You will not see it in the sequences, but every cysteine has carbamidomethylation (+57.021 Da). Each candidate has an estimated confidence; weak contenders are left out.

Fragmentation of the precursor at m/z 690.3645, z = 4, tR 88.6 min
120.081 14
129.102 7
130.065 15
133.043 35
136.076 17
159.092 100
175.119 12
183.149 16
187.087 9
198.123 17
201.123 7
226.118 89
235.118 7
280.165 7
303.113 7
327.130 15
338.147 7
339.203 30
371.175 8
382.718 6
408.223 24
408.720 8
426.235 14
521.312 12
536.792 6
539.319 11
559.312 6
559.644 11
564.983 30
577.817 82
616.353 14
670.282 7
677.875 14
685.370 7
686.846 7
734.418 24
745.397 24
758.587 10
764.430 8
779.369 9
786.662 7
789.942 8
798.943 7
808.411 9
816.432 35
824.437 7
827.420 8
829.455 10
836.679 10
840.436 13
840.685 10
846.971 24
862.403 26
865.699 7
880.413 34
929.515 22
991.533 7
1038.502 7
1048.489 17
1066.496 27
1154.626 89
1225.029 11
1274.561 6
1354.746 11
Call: LPHTNSETWPQISIPQIAEANQRK
Confidence in the match: 90%
Modifications: none | Monoisotopic mass: 2757.4198 Da | Precursor error: +3.3 ppm | Matched intensity: 68% | Bonds covered: 10 of 23 | Protein's organism: Trichoplusia ni | Order not fixed by the main ion series: L1-E7, P10-Q11, S13-I14, P15-Q16, A20-K24
Assignments:
* 616.35 = y5
* 745.40 = y6
* 816.43 = y7
* 408.72 = y7^2
* 929.52 = y8
* 1154.63 = y10
* 577.82 = y10^2
* 1354.75 = y12
* 677.88 = y12^2
* 734.42 = y13^2
* 846.97 = y15^2
* 564.98 = y15^3
* 779.37 = b7
* 880.41 = b8
* 1066.50 = b9
* 129.10 = y1-18
* 862.40 = b8-18
* 1048.49 = b9-18
* 183.15 = a2
* 1038.50 = a9
* 198.12 = internal-PQ-28
* 201.12 = internal-IS
* 226.12 = internal-PQ
* 235.12 = internal-PH
* 339.20 = internal-PQI
* 426.24 = internal-PQIS
* 539.32 = internal-PQISI
* 159.09 = immonium W

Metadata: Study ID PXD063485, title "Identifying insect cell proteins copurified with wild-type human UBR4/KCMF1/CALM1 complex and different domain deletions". The sample was prepared from Trichoplusia ni. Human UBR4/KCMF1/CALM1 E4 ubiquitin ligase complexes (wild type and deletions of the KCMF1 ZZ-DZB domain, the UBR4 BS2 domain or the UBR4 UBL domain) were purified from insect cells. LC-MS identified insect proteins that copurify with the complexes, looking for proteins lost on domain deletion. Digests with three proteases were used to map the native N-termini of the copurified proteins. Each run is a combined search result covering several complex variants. Sample conditions: strain: High Five cells; material: purified recombinant human UBR4/KCMF1/CALM1 complex with copurified insect proteins; extract: HisTrap affinity and size-exclusion purification. Digestion: trypsin. Spectra were acquired by HCD fragmentation; the instrument was Orbitrap Exploris 480.